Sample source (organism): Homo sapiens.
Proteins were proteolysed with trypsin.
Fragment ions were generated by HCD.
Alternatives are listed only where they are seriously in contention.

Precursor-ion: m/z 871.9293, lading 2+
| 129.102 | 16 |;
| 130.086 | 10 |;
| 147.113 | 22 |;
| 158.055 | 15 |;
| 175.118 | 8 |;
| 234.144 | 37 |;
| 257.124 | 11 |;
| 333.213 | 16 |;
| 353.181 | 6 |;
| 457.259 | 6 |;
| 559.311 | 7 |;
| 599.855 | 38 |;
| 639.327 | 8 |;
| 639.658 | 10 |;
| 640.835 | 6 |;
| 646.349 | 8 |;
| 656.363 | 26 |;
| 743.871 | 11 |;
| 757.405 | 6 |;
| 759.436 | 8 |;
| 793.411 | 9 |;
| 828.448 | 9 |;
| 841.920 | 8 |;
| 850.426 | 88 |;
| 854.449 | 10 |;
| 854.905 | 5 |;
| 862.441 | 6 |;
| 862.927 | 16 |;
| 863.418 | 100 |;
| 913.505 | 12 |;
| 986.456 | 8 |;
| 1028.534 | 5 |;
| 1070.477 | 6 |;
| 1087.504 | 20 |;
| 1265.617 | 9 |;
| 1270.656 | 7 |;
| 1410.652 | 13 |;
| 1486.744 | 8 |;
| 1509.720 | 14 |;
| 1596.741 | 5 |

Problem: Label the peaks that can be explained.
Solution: y1 at 147.113, y2 at 234.144, y3 at 333.213, y5 at 559.311, y6 at 656.363, y7 at 757.405, y8 at 913.505, y8++ at 457.259, y9 at 1028.534, y11 at 1270.656, y13 at 1486.744, y13++ at 743.871, y14++ at 793.411, b1 at 158.055, b2 at 257.124, b8 at 986.456, b9 at 1087.504, b12 at 1410.652, b13 at 1509.720, b14 at 1596.741, y1-H2O at 129.102, y1-NH3 at 130.086, y6-NH3 at 639.327, b9-NH3 at 1070.477, p-H2O++ at 862.927, p-NH3++ at 863.418

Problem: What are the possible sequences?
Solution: [+43.0058]-NVSEELDRTPPEVSK [99%]